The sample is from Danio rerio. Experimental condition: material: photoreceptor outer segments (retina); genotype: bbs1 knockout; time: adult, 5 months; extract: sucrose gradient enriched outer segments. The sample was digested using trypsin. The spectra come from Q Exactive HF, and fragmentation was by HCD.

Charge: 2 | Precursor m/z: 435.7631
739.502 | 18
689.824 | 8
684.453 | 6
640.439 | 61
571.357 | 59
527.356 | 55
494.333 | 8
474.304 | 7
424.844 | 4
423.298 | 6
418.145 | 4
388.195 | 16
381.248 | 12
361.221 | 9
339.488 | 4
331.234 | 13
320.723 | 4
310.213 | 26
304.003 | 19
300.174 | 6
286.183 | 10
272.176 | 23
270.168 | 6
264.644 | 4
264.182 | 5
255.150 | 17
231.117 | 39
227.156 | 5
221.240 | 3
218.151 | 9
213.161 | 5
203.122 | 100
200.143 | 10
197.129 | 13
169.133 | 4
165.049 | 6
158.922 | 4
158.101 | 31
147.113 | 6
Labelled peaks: {"y3": 361.22, "y4": 474.30, "y5": 571.36, "y5^2": 286.18, "y6": 684.45, "b2": 300.17, "a2": 272.18}
Call: WLPLSVR
Confidence: highly likely, 95%
Modified residues: none | Calculated monoisotopic mass: 869.5123 Da | Precursor error: -0.8 ppm | Matched intensity: 18% | Backbone bonds with an ion: 4 of 6 | Species: Danio rerio | Stretches of unproven order: S5-R7